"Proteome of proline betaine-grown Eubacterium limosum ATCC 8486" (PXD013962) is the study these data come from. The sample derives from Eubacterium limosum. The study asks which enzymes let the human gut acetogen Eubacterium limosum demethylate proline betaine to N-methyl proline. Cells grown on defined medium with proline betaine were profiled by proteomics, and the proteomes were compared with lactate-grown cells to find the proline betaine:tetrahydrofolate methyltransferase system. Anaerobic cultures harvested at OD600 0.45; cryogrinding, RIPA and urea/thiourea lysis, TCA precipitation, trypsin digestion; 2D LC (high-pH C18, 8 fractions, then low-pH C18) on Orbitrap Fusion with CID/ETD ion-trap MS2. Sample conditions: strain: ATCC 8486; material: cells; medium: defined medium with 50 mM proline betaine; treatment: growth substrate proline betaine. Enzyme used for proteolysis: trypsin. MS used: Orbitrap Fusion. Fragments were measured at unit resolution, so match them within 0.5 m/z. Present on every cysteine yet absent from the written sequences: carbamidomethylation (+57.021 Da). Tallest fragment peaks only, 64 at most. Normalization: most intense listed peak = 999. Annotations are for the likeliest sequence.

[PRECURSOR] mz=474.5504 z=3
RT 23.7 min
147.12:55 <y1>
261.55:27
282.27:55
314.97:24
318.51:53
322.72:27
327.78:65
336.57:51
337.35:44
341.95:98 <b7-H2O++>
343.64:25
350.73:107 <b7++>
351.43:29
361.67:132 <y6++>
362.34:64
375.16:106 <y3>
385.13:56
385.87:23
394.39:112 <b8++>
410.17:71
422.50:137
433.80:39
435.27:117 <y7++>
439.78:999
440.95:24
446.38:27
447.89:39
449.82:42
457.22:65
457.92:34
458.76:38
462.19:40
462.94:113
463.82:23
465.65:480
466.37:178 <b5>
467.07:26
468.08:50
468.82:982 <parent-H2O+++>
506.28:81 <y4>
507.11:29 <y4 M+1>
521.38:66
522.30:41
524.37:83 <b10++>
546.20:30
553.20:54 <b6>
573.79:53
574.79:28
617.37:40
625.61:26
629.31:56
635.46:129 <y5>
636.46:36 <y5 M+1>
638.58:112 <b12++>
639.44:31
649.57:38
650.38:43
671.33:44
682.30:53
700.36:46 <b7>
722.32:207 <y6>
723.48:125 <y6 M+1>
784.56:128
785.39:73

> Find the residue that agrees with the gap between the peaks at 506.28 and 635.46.
The distance between the peaks is 129.18, which fits the residue mass of glutamate (E), 129.04.

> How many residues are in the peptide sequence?
13 amino acid residues.

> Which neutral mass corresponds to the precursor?
1420.629 Da, found by subtracting 1.00728 from the m/z and multiplying the difference by 3.

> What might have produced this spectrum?
1) DAHAASFSEMVEK - confident

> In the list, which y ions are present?
y1, y3, y4, y5, y6 and y7.

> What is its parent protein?
Dihydrolipoamide acetyltransferase component of pyruvate dehydrogenase complex (B2M23_13210, A0AAC9W3U6), residues 508 to 520; number of other genes with the same peptide: 2.

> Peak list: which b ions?
b5, b6, b7, b8, b10 and b12.

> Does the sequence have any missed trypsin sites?
None were missed.